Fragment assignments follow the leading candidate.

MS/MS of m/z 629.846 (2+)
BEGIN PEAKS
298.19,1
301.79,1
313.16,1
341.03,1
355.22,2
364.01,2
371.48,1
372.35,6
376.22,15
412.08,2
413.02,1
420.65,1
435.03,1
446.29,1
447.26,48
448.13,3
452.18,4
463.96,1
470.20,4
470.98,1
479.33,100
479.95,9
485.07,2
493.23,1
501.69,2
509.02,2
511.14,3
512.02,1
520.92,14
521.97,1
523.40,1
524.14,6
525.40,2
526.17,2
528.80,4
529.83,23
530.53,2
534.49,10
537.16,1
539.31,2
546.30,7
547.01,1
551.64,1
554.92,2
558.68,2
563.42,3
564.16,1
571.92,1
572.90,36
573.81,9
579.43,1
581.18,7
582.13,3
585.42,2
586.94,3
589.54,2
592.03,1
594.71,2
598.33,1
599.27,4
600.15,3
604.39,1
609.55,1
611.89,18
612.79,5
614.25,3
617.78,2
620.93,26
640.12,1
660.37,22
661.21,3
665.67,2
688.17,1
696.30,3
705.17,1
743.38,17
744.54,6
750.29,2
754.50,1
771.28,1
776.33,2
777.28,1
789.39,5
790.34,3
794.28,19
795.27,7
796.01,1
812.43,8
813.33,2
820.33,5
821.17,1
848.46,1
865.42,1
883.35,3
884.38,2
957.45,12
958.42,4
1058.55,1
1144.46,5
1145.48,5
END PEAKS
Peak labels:
y1 +K[+229.1629]	376.22
y2 +A	447.26
y3 +V	546.30
y4 +N	660.37
y5 +E	789.39
y7 +PA	957.45
y7(2+)	479.33
y8(2+) +T	529.83
b5	470.20
b6 +E	599.27
b8 +NV	812.43
b9 +A	883.35
y8-H2O(2+)	520.92
b5-H2O	452.18
b6-H2O	581.18
b7-NH3	696.30
b8-H2O	794.28
prec-H2O(2+)	620.93
y2+i	448.13
b6-H2O+i	582.13
y4+i	661.21
y5+i	790.34
b8+i	813.33
b9+i	884.38
y7+i	958.42
Possible peptides: {"EATPAENVAK[+229.1629]": 0.99}
Modifications: a TMT 6/10/11-plex tag on K10 | Molecular formula: C51[13C]4H92N13[15N]O19 | Calculated monoisotopic mass: 1257.6768 Da | Protein match: FAST kinase domain-containing protein 5, mitochondrial (FASTKD5, Q7L8L6) | Location: 606-615 | Species: Homo sapiens | Precursor neutral mass: 1257.677 Da | Order not fixed by the main ion series: E1-A2, P4-A5

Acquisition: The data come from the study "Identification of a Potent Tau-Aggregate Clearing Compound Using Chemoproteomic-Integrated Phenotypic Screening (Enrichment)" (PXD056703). Biological source: Homo sapiens. Chemoproteomic target identification for a tau-aggregate clearing compound: SH-SY5Y cells were treated with photoaffinity/alkyne probe compounds with or without excess competitor compound, and probe-labelled proteins were enriched and quantified by TMT multiplexing. The study aims to find the protein targets (e.g. ER thioredoxin-domain proteins) that mediate tau aggregate clearance. Experimental condition: strain: SH-SY5Y; material: cell lysate; extract: streptavidin enrichment of probe-labelled proteins. The peptides come from proteins digested with trypsin. Instrument used: Orbitrap Fusion Lumos. Fragmentation used: CID. Fragment tolerance: 0.5 m/z.